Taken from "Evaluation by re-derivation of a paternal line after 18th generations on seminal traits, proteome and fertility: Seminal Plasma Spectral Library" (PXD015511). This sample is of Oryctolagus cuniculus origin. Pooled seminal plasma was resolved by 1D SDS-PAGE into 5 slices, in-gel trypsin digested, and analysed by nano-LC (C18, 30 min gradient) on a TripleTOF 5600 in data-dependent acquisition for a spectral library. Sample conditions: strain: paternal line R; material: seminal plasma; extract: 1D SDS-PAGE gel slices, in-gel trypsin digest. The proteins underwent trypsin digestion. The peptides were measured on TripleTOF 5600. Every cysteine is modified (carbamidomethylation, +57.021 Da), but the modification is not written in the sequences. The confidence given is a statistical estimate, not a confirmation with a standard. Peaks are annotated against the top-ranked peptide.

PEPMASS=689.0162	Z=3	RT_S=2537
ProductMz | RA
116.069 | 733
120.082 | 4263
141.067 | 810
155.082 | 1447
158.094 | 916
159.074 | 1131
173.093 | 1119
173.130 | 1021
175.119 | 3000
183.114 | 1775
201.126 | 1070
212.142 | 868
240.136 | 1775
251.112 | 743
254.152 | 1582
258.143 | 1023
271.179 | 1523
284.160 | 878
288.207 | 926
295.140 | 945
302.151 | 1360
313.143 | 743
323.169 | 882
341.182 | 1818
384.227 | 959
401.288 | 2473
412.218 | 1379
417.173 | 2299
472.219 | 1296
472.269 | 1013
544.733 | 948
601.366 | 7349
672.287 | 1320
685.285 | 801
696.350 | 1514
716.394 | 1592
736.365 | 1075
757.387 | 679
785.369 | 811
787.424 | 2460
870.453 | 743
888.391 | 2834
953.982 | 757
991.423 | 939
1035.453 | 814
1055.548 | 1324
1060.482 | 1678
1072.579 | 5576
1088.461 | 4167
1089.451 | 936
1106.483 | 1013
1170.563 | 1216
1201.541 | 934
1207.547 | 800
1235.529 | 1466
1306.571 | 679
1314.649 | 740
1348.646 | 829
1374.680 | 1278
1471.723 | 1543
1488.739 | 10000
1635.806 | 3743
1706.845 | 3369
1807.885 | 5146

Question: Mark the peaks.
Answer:
120.082	immonium F
141.067	b2-18
155.082	int(PG)
158.094	y1-17
159.074	b2
173.093	int(TA)
175.119	y1
240.136	b3-18
258.143	b3
271.179	y2-17
288.207	y2
302.151	int(FPG)
341.182	b4-18
401.288	y3
412.218	b5-18
417.173	int(PGFD)
472.269	y8^2+
601.366	y5
696.350	y12^2+
716.394	y6
736.365	y13-17^2+
787.424	y7
953.982	y17^2+
1055.548	y9-17
1072.579	y9
1170.563	y10-17
1374.680	y12-17
1471.723	y13-17
1488.739	y13
1635.806	y14
1706.845	y15
1807.885	y16

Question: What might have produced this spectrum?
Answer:
  GTVTAFPGFDERADAEILR, 0.99

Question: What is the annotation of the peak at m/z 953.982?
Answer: At m/z 953.982 the ion is y17^2+, which denotes the last 17 residues (VTAFPGFDERADAEILR), charge 2+.

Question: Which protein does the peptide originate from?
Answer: Annexin (ANXA5, G1TED6), residues 7 to 25.